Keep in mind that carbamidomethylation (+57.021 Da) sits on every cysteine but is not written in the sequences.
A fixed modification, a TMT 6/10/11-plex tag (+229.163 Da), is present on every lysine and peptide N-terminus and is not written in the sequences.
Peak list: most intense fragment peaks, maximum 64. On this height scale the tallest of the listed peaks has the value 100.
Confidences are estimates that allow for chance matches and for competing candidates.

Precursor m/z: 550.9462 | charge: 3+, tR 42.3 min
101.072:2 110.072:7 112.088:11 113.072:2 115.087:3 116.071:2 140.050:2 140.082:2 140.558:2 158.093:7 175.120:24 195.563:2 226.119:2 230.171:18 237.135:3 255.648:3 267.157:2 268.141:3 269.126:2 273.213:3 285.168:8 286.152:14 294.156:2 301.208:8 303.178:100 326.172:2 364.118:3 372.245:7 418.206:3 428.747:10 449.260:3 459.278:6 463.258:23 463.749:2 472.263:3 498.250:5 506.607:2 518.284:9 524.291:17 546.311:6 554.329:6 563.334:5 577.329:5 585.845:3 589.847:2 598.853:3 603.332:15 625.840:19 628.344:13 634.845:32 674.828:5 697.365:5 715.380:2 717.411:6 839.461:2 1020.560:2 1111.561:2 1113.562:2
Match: AASSGPRS[Phospho]PLDQR - 99%
Modifications: phosphorylation on S8
Molecular formula: C62[13C]4H113N21[15N]O25P
Calculated mass: 1649.8089 Da
Error: +4.7 ppm
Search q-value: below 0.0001
From protein: Chromodomain-helicase-DNA-binding protein 1 (Chd1, P40201)
Protein positions: 1671-1683
Organism: Mus musculus
Observed mass: 1649.817 Da
Peak labels:
175.120 → y(1)
303.178 → y(2)
418.206 → y(3)
628.344 → y(5)
301.208 → b(1)
372.245 → b(2)
459.278 → b(3)
546.311 → b(4)
603.332 → b(5)
428.747 → b(7)(2+)
674.828 → b(11)(2+)
158.093 → y(1)-NH3
285.168 → y(2)-H2O
286.152 → y(2)-NH3
697.365 → y(6)-H3PO4
839.461 → b(7)-NH3
463.258 → b(8)-H3PO4(2+)
625.840 → b(11)-H3PO4(2+)
273.213 → a(1)
518.284 → precursor-H3PO4(3+)
326.172 → PLD internal
101.072 → Q immonium
112.088 → R-NH3 immonium
230.171 → tag ion

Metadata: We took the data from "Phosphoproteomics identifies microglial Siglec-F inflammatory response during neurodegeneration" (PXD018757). The specimen is from Mus musculus. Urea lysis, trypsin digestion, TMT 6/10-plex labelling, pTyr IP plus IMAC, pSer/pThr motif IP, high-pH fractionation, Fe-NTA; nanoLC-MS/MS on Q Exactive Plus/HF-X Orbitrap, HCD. Recorded for this sample: method: TMT labelled, phosphopeptide enrichment, LC-MS/MS. Digestion protease: trypsin. Tandem mass spectra were obtained by HCD.